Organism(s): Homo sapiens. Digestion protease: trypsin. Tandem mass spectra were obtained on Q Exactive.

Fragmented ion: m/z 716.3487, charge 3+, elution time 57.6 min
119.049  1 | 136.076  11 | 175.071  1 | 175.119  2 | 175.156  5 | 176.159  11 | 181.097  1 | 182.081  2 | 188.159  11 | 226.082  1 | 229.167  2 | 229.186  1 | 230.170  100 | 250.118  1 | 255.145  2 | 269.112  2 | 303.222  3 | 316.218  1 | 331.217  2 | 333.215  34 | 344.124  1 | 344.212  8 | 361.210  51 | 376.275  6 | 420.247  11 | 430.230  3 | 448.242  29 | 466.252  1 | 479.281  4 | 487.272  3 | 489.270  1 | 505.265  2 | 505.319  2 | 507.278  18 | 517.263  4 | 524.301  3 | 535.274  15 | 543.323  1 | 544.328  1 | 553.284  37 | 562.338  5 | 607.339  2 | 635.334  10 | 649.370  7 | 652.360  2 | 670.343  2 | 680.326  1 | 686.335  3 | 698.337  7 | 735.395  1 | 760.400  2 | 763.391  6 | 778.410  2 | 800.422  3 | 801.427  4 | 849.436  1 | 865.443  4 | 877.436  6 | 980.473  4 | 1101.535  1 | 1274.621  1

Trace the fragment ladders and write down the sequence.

The neutral mass is 2146.024 Da for the 3+ precursor at m/z 716.3487.

With water plus a proton (19.018) as the starting point, the y ladder from the C-terminus reads:
y1 376.275: +357.257 = K(+229.16)
y2 505.319: +129.044 = E
y3 562.338: +57.019 = G
y4 649.370: +87.032 = S
y5 778.410: +129.040 = E
y6 865.443: +87.033 = S
Whole peptide (MH+) minus the last y ion: 1281.59 = a stretch of undetermined residues

b-ion ladder, read starting at the N-terminus, from a single proton (1.007):
b1 344.212: +343.205 = N with the terminal +229.16
b2 507.278: +163.066 = Y
b3 635.334: +128.056 = Q
b4 763.391: +128.057 = Q
b5 877.436: +114.045 = N

Across the two ladders, b 877.436 to the complement of y 865.443: 405.16 = a stretch of undetermined residues

These singly charged ions give only part of the sequence: (+229.16)-NYQQN[405.16]SESGEK(+229.16).

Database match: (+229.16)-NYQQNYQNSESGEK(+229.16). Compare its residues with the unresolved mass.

- YQN: calculated 405.165, observed 405.16
Peptide mass: 2146.033 Da (calculated).

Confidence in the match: 0.99
Annotated peaks: y(1) (376.275), y(2) (505.319), y(3) (562.338), y(4) (649.370), y(5) (778.410), y(6) (865.443), b(1) (344.212), b(2) (507.278), b(3) (635.334), b(4) (763.391), b(5) (877.436), y(3)-H2O (544.328), y(5)-H2O (760.400), b(2)-H2O (489.270), a(1) (316.218), a(2) (479.281), a(3) (607.339), a(4) (735.395), a(5) (849.436), imm. Y (136.076), cleaved tag (230.170)